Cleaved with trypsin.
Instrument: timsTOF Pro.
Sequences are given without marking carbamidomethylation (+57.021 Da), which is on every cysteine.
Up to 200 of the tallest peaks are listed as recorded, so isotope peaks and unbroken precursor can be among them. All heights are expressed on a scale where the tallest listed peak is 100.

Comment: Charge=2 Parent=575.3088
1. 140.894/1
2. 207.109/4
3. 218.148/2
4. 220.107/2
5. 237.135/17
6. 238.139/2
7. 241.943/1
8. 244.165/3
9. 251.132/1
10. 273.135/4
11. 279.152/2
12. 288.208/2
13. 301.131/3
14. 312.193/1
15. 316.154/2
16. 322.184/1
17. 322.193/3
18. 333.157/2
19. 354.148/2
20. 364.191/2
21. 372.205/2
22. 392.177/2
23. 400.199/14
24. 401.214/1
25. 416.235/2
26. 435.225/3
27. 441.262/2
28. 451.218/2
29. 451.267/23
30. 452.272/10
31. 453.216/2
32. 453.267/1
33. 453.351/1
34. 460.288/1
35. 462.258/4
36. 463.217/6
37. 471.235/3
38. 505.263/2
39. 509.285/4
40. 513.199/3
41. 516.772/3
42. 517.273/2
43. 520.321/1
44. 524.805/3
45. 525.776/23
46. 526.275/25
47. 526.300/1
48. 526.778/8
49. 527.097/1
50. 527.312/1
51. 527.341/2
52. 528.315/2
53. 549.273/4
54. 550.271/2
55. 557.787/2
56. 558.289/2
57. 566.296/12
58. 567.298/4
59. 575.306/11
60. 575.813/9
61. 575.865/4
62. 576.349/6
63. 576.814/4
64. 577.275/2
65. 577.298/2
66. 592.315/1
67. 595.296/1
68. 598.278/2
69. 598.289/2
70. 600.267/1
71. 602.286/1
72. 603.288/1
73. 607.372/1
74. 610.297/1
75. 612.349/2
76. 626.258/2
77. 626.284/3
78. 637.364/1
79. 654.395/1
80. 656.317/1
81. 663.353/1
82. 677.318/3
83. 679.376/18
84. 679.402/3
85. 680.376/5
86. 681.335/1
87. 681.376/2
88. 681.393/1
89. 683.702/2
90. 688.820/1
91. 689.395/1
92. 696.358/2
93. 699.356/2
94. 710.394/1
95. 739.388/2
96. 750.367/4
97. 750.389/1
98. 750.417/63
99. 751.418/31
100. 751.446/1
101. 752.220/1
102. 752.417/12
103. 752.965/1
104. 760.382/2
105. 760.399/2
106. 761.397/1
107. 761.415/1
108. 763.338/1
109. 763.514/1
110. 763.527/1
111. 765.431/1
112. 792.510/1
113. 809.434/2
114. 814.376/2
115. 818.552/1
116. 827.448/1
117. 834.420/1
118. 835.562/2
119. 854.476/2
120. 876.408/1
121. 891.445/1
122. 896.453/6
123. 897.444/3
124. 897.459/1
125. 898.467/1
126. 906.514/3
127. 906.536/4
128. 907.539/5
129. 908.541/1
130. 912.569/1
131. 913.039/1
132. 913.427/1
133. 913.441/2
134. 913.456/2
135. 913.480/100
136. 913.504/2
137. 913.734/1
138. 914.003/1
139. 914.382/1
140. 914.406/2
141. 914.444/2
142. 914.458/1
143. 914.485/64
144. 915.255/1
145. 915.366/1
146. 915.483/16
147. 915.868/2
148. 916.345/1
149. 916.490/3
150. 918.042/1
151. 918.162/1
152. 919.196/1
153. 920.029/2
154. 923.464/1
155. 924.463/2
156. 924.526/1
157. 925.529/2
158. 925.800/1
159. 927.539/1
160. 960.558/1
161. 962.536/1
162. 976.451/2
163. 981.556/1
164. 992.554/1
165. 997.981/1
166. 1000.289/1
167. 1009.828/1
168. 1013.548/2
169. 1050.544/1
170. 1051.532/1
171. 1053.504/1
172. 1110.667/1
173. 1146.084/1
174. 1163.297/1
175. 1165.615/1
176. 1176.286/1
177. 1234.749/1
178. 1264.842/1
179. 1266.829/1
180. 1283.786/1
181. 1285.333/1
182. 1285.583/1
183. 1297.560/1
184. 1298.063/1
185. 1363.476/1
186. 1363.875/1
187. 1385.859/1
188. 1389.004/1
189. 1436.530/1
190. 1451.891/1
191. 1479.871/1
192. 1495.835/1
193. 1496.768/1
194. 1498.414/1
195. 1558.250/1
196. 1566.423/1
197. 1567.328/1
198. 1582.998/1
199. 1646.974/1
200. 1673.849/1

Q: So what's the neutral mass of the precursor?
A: Multiplying (m/z − 1.00728) by 2 gives a neutral mass of 1148.603 Da.

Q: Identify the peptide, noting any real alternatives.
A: VHYALDYLR (confident, 99%)

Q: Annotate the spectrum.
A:
* 913.480 = y7
* 750.417 = y6
* 751.418 = y6 isotope
* 526.275 = y8++ isotope
* 451.267 = y3
* 525.776 = y8++
* 679.376 = y5
* 237.135 = b2
* 400.199 = b3
* 752.417 = y6 2nd isotope
* 566.296 = y4
* 575.306 = precursor++
* 452.272 = y3 isotope
* 575.813 = precursor++ isotope
* 526.778 = y8++ 2nd isotope
* 896.453 = y7-NH3
* 463.217 = internal YALD
* 680.376 = y5 isotope
* 273.135 = internal HY-CO
* 567.298 = y4 isotope
* 549.273 = y4-NH3
* 471.235 = b4
* 301.131 = internal HY
* 516.772 = y8-H2O++
* 699.356 = b6
* 681.376 = y5 2nd isotope
* 372.205 = a3
* 517.273 = y8-H2O++ isotope
* 288.208 = y2
* 238.139 = b2 isotope
* 1050.544 = y8
* 898.467 = y7-NH3 2nd isotope
* 897.459 = y7-NH3 isotope
* 681.335 = b6-H2O

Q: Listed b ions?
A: b2, b3, b4 and b6.

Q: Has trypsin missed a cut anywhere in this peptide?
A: No missed sites.